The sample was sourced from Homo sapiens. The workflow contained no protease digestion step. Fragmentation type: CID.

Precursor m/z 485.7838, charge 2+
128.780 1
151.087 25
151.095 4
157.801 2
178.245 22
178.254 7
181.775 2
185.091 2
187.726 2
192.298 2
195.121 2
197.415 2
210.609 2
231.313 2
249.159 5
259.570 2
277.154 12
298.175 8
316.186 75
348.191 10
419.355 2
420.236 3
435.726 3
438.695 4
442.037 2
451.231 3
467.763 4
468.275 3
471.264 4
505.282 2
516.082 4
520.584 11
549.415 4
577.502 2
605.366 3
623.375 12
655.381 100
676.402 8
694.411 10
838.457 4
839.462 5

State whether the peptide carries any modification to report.
None.

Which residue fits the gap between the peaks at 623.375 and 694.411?
Subtraction gives 71.036, which matches the residue mass of alanine (A) (71.037).

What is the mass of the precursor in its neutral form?
In daltons, 969.553, from (m/z − 1.00728) × 2.

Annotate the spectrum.
316.19: y3 +PSL
623.38: y6 +PPL
694.41: y7 +A
277.15: b2 +IY
348.19: b3 +A
655.38: b6 +PPL
839.46: b8 +PS
298.18: y3-H2O
605.37: y6-H2O
676.40: y7-H2O
249.16: a2
185.09: internal PS

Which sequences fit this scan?
IYAPPLPSL
Assignment confidence: very strong, 99%
Close rivals: none

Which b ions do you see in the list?
b2, b3, b6 and b8.